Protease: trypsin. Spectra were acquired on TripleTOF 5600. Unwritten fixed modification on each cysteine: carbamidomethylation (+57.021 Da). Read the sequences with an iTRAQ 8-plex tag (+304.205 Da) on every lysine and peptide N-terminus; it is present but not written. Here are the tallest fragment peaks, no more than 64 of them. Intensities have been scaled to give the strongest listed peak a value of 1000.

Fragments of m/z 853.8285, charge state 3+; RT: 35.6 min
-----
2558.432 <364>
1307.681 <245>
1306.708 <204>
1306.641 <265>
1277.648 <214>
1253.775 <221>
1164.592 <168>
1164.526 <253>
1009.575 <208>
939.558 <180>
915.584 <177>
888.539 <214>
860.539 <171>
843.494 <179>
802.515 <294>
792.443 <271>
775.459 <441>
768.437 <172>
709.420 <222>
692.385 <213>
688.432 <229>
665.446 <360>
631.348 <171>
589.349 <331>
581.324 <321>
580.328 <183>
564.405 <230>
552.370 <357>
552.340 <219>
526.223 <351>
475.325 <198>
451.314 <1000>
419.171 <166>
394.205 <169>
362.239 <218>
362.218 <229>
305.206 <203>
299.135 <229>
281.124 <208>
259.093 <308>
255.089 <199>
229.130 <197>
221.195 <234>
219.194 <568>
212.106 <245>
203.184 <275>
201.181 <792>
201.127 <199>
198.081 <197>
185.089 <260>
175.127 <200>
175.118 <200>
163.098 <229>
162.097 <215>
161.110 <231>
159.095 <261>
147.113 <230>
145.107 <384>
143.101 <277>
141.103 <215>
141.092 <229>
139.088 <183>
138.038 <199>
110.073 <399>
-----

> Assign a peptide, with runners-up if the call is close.
1. GLNVSLSTDDPLQIHLTK, high, 99%

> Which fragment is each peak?
110.073: imm. H
362.239: b(1)+
451.314: y(1)+
475.325: b(2)+
552.370: y(2)+
665.446: y(3)+
688.432: b(4)+
775.459: b(5)+
802.515: y(4)+
888.539: b(6)+
915.584: y(5)+
1253.775: y(8)+

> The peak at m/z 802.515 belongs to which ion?
The signal at m/z 802.515 is annotated y(4)+: the last 4 residues (HLTK), charge 1+.